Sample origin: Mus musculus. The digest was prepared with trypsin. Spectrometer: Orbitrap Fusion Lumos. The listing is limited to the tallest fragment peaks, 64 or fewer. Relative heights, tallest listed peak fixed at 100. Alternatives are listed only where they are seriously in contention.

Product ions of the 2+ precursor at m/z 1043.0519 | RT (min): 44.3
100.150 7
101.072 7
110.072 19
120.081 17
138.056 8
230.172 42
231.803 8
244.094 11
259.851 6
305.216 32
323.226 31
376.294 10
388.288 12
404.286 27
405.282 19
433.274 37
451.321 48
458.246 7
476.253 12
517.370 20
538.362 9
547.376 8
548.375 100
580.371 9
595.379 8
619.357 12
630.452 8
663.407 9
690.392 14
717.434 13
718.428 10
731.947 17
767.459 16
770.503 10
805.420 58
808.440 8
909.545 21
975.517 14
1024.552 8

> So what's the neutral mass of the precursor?
2084.089 Da, which is the difference m/z − 1.00728 multiplied by 2.

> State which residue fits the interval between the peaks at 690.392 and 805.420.
Here the gap is 115.028, a match for aspartate (D) with its residue mass of 115.027.

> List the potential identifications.
1) [TMTpro]-QWADIGFQGDDPK[TMTpro] [99%]

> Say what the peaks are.
101.072: immonium Q
120.081: immonium F
305.216: cleaved tag
405.282: a1
433.274: b1
451.321: y1
548.375: y2
619.357: b2
663.407: y3
690.392: b3
805.420: b4
975.517: b6

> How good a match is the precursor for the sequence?
theoretical_mz=1043.0485; error=+3.3 ppm.

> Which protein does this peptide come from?
ELMO domain-containing protein 2 (Elmod2, Q8BGF6), residues 151 to 163.

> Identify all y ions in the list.
y1, y2 and y3.